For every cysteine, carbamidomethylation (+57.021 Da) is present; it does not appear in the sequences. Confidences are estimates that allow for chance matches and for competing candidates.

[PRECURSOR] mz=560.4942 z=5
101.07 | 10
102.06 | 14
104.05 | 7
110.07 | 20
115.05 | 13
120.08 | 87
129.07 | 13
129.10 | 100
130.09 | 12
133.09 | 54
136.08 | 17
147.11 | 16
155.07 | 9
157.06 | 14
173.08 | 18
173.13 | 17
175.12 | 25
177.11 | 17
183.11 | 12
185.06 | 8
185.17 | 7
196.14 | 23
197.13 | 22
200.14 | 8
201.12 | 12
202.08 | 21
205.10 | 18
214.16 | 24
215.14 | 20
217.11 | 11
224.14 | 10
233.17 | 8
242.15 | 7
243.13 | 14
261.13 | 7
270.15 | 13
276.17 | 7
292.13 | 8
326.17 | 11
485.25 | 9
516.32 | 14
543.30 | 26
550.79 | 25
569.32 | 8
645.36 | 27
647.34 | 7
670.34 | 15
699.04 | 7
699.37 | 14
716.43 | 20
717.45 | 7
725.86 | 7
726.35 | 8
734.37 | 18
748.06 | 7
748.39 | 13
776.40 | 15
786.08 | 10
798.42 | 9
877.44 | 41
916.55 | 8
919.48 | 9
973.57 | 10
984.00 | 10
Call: SNLELFKEELKQIQEERDERHK - high
Modified residues: none; Formula: C120H196N36O41; Mass error: -0.4 ppm; Matched intensity: 39%; Bonds covered: 11 of 21; Source protein: U2 snRNP-associated SURP motif-containing protein (U2SURP, O15042); Neutral mass: 2797.435 Da; Order taken from the database: S1-N2, L3-L5, E9-L10, I13-E15, E16-D18, E19-H21
Peak assignments:
- immonium Q, 101.07
- immonium E, 102.06
- immonium H, 110.07
- immonium F, 120.08
- y_1-H2O, 129.10
- y_1-NH3, 130.09
- y_1, 147.11
- b_2-NH3, 185.06
- b_2, 202.08
- y_7++, 485.25
- y_4, 569.32
- y_10++, 670.34
- y_16+++, 699.04
- y_16+++ isotope, 699.37
- y_11-NH3++, 725.86
- y_11-NH3++ isotope, 726.35
- y_11++, 734.37
- y_17+++, 748.06
- y_17+++ isotope, 748.39
- y_12++, 798.42
- y_14++, 919.48
- y_15++, 984.00

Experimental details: Biological source: Homo sapiens. Experimental condition: material: peripheral blood mononuclear cells; treatment: inflammatory stimulation plus dexamethasone; extract: nuclear proteins; method: Q Exactive LC-MS/MS. The sample was digested using trypsin. Tandem mass spectra were obtained by HCD.